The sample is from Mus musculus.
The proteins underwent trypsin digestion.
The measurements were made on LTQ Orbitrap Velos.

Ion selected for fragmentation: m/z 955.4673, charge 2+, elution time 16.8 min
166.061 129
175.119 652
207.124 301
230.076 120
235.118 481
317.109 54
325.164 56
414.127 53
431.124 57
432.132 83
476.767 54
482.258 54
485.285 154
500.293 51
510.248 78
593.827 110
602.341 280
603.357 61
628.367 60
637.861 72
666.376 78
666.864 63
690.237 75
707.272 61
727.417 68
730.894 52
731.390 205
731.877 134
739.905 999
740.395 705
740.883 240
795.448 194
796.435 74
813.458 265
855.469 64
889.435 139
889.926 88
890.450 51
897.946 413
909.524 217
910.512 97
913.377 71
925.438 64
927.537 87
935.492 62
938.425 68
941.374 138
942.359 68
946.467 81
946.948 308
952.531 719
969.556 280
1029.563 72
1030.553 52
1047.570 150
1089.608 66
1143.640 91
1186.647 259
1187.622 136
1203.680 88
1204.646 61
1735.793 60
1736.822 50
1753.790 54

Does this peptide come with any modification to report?
No, nothing to report.

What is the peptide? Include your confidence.
DNSDFGAPHPQVQSVRR
Probability correct: 0.99

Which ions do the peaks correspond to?
175.119	y1
207.124	internal PH-CO
230.076	b2
235.118	internal PH
317.109	b3
414.127	b4-H2O
432.132	b4
476.767	y8-NH3++
485.285	y8++
500.293	y4-NH3
593.827	y10-NH3++
602.341	y10++
637.861	y11++
666.376	y12++
690.237	b7-NH3
707.272	b7
727.417	y6-NH3
730.894	y13-H2O++
731.390	y13-NH3++
739.905	y13++
855.469	y7-NH3
889.435	y16-NH3++
897.946	y16++
913.377	a9
941.374	b9
946.467	p-H2O++
946.948	p-NH3++
952.531	y8-NH3
969.556	y8
1089.608	y9-NH3
1186.647	y10-NH3
1203.680	y10
1735.793	b16

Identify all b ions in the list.
b2, b3, b4, b7, b9 and b16.